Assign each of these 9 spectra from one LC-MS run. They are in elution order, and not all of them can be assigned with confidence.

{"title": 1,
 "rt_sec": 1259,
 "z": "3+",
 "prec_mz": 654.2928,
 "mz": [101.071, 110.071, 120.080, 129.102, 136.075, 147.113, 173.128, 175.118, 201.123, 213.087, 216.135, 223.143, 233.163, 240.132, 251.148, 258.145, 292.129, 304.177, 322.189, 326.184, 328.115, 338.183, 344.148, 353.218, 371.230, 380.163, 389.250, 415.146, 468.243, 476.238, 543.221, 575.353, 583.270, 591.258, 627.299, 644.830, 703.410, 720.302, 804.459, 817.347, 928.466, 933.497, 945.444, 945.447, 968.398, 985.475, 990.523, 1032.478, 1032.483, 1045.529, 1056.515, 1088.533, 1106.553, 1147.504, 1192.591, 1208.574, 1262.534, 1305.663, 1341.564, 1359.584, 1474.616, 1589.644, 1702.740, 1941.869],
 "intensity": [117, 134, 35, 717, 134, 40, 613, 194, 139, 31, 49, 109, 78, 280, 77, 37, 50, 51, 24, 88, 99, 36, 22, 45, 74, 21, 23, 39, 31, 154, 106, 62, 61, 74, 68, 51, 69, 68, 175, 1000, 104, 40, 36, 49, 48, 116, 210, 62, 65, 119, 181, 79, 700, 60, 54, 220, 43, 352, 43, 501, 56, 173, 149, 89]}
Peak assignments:
| m/z | ion |
|---|---|
| 175.118 | y1 |
| 240.132 | b2-H2O |
| 258.145 | b2 |
| 328.115 | int DDP |
| 344.148 | int IDD |
| 353.218 | b3-H2O |
| 371.230 | b3 |
| 415.146 | int PDDS |
| 468.243 | b4-H2O |
| 583.270 | b5-H2O |
| 591.258 | y4 |
| 720.302 | y5 |
| 817.347 | y6 |
| 945.444 | y7 |
| 1032.478 | y8 |
| 1147.504 | y9 |
| 1262.534 | y10 |
| 1341.564 | y11-H2O |
| 1359.584 | y11 |
| 1474.616 | y12 |
| 1589.644 | y13 |
| 1702.740 | y14 |
Top candidate: EKIDDPDDSKPEDWDR as its M+1 isotope
ID confidence: 99%
Modifications: none
Backbone bonds with an ion: 12 of 15
Measured neutral mass: 1959.857 Da (M+1 peak)

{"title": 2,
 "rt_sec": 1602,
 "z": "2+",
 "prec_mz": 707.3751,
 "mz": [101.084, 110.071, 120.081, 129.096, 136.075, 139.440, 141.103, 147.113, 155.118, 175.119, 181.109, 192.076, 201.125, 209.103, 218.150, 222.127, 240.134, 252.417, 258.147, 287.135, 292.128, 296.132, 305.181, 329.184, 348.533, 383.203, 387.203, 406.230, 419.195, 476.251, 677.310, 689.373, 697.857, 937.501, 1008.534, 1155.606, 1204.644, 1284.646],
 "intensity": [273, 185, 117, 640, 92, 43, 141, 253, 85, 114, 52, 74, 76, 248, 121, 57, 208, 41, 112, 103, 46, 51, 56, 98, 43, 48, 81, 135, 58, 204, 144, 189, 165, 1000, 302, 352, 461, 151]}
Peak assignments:
| m/z | ion |
|---|---|
| 120.081 | imm(F) |
| 136.075 | imm(Y) |
| 147.113 | y1 |
| 201.125 | y2-NH3 |
| 218.150 | y2 |
| 240.134 | b2-H2O |
| 258.147 | b2 |
| 305.181 | y3 |
| 387.203 | b3-H2O |
| 406.230 | y4 |
| 419.195 | int PYGT |
| 476.251 | b4 |
| 937.501 | y9 |
| 1008.534 | y10 |
| 1155.606 | y11 |
| 1284.646 | y12 |
Top candidate: KEFAPYGTITSAK as its M+1 isotope
ID confidence: 99%
Modifications: none
Backbone bonds with an ion: 8 of 12
Measured neutral mass: 1412.736 Da (M+1 peak)

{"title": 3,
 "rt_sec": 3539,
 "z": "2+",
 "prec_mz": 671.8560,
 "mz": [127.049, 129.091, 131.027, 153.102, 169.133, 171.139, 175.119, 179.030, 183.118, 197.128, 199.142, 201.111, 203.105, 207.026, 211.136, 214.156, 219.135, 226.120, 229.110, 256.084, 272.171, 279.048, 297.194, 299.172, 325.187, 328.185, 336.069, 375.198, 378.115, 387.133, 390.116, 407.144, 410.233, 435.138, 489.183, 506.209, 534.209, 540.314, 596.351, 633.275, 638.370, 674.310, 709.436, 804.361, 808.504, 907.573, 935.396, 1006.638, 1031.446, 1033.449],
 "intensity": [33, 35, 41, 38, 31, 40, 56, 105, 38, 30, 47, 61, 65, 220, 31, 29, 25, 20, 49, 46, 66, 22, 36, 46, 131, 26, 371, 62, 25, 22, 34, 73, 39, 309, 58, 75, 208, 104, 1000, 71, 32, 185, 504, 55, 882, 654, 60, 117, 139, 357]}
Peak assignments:
| m/z | ion |
|---|---|
| 169.133 | int VP-CO |
| 175.119 | y1 |
| 179.030 | a2 |
| 197.128 | int VP |
| 207.026 | b2 |
| 226.120 | int PAG |
| 272.171 | y2 |
| 279.048 | int C[Methylthio]E |
| 325.187 | int PAGV |
| 328.185 | int EVV |
| 336.069 | b3 |
| 378.115 | int C[Methylthio]EV |
| 407.144 | a4 |
| 435.138 | b4 |
| 506.209 | a5 |
| 534.209 | b5 |
| 596.351 | y6 |
| 633.275 | b6 |
| 709.436 | y7 |
| 808.504 | y8 |
| 907.573 | y9 |
| 1006.638 | y10 |
Top candidate: GC[Methylthio]EVVVIPAGVPR as its M+1 isotope
ID confidence: 99%
Modifications: methylthio (MMTS) blocking on C2
Backbone bonds with an ion: 8 of 12
Measured neutral mass: 1341.697 Da (M+1 peak)

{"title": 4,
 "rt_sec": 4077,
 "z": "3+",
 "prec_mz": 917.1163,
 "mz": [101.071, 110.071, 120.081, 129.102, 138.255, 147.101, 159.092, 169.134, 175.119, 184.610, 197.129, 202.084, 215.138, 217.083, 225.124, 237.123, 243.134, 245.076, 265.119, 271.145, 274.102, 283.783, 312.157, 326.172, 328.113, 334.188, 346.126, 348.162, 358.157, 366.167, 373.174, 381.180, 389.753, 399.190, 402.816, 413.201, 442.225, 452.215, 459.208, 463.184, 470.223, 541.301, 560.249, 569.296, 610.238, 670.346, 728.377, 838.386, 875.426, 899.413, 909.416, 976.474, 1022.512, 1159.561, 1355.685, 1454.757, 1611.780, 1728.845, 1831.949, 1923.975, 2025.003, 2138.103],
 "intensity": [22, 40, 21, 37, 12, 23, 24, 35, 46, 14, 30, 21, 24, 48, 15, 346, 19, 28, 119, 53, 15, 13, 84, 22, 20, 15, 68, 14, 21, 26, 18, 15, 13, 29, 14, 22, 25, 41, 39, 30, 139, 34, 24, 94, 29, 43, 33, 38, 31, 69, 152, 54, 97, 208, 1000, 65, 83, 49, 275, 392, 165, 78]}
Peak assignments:
| m/z | ion |
|---|---|
| 110.071 | imm(H) |
| 159.092 | imm(W) |
| 169.134 | int PV-CO |
| 175.119 | y1 |
| 197.129 | int PV |
| 215.138 | int LT |
| 217.083 | int TD |
| 225.124 | int EL-H2O |
| 237.123 | a2 |
| 243.134 | int EL |
| 245.076 | int DE |
| 265.119 | b2 |
| 274.102 | int DSA |
| 312.157 | int PVD |
| 328.113 | int TDE-H2O |
| 334.188 | int PVH |
| 346.126 | int TDE |
| 366.167 | b3 |
| 373.174 | int VDSA |
| 399.190 | int PVDS |
| 413.201 | int TPVD |
| 459.208 | int TDEL |
| 463.184 | b4-H2O |
| 470.223 | int PVDSA |
| 569.296 | int PVDSAV |
| 610.238 | b5 |
| 838.386 | y6 |
| 909.416 | y7 |
| 1022.512 | y8 |
| 1159.561 | y9 |
| 1355.685 | y11 |
| 1454.757 | y12 |
| 1923.975 | y17 |
| 2138.103 | y19 |
Top candidate: TYTDELTPVDSAVPVHLAANWYER as its M+2 isotope
ID confidence: 99%
Modifications: none
Backbone bonds with an ion: 11 of 23
Measured neutral mass: 2748.327 Da (M+2 peak)

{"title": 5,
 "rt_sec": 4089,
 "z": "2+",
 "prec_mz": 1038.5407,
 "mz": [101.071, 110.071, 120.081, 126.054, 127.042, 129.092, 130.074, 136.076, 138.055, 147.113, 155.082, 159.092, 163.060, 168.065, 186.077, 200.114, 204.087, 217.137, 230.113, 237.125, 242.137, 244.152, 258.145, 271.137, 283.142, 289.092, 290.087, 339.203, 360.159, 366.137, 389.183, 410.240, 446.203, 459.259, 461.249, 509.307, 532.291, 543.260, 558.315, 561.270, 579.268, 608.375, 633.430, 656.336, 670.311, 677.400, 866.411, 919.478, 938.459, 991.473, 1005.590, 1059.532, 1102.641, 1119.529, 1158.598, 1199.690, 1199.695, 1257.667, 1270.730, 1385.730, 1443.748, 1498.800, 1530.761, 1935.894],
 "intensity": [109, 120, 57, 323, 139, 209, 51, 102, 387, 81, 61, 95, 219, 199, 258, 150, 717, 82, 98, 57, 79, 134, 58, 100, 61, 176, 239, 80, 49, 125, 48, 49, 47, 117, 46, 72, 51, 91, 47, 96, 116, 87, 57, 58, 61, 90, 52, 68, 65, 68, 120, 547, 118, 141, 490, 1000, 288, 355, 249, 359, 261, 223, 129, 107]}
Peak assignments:
| m/z | ion |
|---|---|
| 101.071 | imm(Q) |
| 120.081 | imm(F) |
| 147.113 | y1 |
| 459.259 | y4 |
| 558.315 | y5 |
| 1059.532 | y10 |
| 1158.598 | y11 |
| 1257.667 | y12 |
| 1385.730 | y13 |
| 1498.800 | y14 |
Top candidate: FTGN[Deamidated]VGIQVVGDDLTVTNPK as its M+1 isotope
ID confidence: 75%
Close rivals: FTGNVGIQVVGDDLTVTNPK as its M+2 isotope (10%)
Measured neutral mass: 2075.067 Da (M+1 peak)

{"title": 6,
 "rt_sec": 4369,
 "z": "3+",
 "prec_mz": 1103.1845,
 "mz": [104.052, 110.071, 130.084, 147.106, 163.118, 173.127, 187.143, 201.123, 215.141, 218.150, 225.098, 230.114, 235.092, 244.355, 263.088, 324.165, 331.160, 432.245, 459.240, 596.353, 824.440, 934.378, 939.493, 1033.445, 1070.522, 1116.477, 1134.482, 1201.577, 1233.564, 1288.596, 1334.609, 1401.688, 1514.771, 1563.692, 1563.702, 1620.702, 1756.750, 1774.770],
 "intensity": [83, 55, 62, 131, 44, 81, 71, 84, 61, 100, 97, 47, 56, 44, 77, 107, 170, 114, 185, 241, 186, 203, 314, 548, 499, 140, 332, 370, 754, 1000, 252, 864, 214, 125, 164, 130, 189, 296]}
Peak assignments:
| m/z | ion |
|---|---|
| 104.052 | imm(M) |
| 110.071 | imm(H) |
| 187.143 | int TI-CO |
| 201.123 | y2-NH3 |
| 215.141 | int TI |
| 218.150 | y2 |
| 230.114 | int GAT |
| 235.092 | a2 |
| 263.088 | b2 |
| 596.353 | y5 |
| 934.378 | b8 |
| 939.493 | y8 |
| 1033.445 | b9 |
| 1070.522 | y9 |
| 1116.477 | b10-H2O |
| 1134.482 | b10 |
| 1201.577 | y10 |
| 1233.564 | b11 |
| 1288.596 | y11 |
| 1334.609 | b12 |
| 1401.688 | y12 |
| 1514.771 | y13 |
| 1563.692 | b14 |
| 1620.702 | b15 |
| 1774.770 | b17-H2O |
Top candidate: MMVDRDGEVTVTNDGATILSMMDVEHQIAK as its M+1 isotope
ID confidence: 98%
Modifications: none
Backbone bonds with an ion: 16 of 29
Measured neutral mass: 3306.532 Da (M+1 peak)

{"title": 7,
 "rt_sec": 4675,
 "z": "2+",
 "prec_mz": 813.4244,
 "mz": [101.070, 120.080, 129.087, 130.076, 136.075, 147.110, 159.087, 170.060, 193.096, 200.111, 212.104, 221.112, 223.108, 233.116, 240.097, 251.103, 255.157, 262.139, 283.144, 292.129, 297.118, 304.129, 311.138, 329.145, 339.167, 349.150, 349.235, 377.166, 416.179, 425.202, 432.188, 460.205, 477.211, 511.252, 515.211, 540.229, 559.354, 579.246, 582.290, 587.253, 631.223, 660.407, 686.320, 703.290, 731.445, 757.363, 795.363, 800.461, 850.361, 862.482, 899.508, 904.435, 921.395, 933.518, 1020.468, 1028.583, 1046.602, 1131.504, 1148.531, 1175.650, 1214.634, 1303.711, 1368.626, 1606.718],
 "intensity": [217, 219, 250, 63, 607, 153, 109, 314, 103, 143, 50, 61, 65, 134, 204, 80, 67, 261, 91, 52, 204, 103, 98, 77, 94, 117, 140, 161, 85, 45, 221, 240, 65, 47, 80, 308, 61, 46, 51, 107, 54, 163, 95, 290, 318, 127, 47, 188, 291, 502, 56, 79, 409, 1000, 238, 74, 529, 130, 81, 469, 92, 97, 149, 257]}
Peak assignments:
| m/z | ion |
|---|---|
| 101.070 | imm(Q) |
| 136.075 | imm(Y) |
| 223.108 | a2 |
| 251.103 | b2 |
| 304.129 | b3-H2O |
| 311.138 | int AQE-H2O |
| 329.145 | int AQE |
| 416.179 | int SAQE |
| 432.188 | b4-H2O |
| 559.354 | y5 |
| 579.246 | b5 |
| 660.407 | y6 |
| 731.445 | y7 |
| 862.482 | y8 |
| 933.518 | y9 |
| 1028.583 | y10-H2O |
| 1046.602 | y10 |
| 1148.531 | b11-NH3 |
| 1175.650 | y11 |
| 1303.711 | y12 |
Top candidate: YSAQEIAMATVTALR as its M+1 isotope
ID confidence: 99%
Modifications: none
Backbone bonds with an ion: 9 of 14
Measured neutral mass: 1624.834 Da (M+1 peak)

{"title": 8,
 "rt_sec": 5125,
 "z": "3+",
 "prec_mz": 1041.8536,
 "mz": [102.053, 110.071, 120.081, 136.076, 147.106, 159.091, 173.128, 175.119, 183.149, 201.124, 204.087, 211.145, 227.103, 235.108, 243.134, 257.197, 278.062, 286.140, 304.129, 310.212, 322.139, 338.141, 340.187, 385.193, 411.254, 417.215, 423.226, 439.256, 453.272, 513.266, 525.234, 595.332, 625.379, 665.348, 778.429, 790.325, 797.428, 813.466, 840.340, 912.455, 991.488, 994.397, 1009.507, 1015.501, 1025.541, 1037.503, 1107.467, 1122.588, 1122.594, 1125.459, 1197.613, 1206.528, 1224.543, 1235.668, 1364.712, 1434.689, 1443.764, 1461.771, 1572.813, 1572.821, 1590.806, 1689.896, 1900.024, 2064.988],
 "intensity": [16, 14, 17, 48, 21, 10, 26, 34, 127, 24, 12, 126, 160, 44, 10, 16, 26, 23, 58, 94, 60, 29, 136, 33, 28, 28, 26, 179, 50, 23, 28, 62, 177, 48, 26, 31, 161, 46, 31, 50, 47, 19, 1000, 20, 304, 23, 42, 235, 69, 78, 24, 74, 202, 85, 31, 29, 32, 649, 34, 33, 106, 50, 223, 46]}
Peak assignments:
| m/z | ion |
|---|---|
| 110.071 | imm(H) |
| 136.076 | imm(Y) |
| 173.128 | int SI-CO |
| 175.119 | y1 |
| 183.149 | int PI-CO |
| 201.124 | int SI |
| 211.145 | int PI |
| 227.103 | int EP |
| 235.108 | b2 |
| 243.134 | int EI |
| 278.062 | int C[Methylthio]Q |
| 286.140 | int N[Deamidated]GL |
| 304.129 | b3-H2O |
| 310.212 | int LVP |
| 322.139 | b3 |
| 340.187 | int PEI |
| 417.215 | b4-H2O |
| 439.256 | int PIVE |
| 453.272 | int PEIL |
| 625.379 | y5 |
| 665.348 | int PIVEPE |
| 797.428 | y7 |
| 840.340 | b7 |
| 912.455 | y8 |
| 991.488 | y9-H2O |
| 1009.507 | y9 |
| 1107.467 | b10-H2O |
| 1122.588 | y10 |
| 1125.459 | b10 |
| 1206.528 | b11-H2O |
| 1224.543 | b11 |
| 1235.668 | y11 |
| 1364.712 | y12 |
| 1434.689 | b13 |
| 1443.764 | y13-H2O |
| 1461.771 | y13 |
| 1572.813 | y14-H2O |
| 1590.806 | y14 |
| 1689.896 | y15 |
| 1900.024 | y17 |
Top candidate: YASIC[Methylthio]QQN[Deamidated]GLVPIVEPEILPDGDHSLLR
ID confidence: 95%
Modifications: methylthio (MMTS) blocking on C5 and deamidation on N8
Backbone bonds with an ion: 16 of 27
Measured neutral mass: 3122.539 Da

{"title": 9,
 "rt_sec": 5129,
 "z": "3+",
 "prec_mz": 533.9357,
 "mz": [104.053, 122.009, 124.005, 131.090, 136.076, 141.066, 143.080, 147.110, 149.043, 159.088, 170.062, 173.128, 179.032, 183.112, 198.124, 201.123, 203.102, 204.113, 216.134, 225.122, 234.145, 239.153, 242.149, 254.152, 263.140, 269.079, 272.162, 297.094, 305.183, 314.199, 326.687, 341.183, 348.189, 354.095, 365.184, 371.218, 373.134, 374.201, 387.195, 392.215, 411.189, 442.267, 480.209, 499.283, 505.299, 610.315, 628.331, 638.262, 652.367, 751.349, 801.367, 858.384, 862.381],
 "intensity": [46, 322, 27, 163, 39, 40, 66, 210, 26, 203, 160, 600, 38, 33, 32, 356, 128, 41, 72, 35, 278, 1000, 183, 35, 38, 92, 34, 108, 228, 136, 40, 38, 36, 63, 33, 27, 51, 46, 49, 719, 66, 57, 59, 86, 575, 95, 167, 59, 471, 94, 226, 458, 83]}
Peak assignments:
| m/z | ion |
|---|---|
| 173.128 | a2 |
| 183.112 | b2-H2O |
| 201.123 | b2 |
| 216.134 | y2-H2O |
| 234.145 | y2 |
| 242.149 | int LQ |
| 254.152 | int LSA-H2O |
| 272.162 | int LSA |
| 305.183 | y3 |
| 326.687 | y6 2+ |
| 348.189 | int FLS |
| 354.095 | int GC[Methylthio]F |
| 374.201 | y4-H2O |
| 392.215 | y4 |
| 442.267 | b4 |
| 499.283 | b5 |
| 505.299 | y5 |
| 610.315 | b6-H2O |
| 628.331 | b6 |
| 652.367 | y6 |
| 801.367 | y7 |
| 858.384 | y8 |
Top candidate: SLLQGELGC[Methylthio]FLSASK as its M+1 isotope
ID confidence: 99%
Modifications: methylthio (MMTS) blocking on C9
Backbone bonds with an ion: 11 of 14
Measured neutral mass: 1598.785 Da (M+1 peak)

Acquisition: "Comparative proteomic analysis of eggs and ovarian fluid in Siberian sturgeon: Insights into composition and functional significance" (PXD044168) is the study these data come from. Organism of origin: Acipenser baerii. Cleavage enzyme: trypsin. Analysis was carried out on Orbitrap Exploris 480.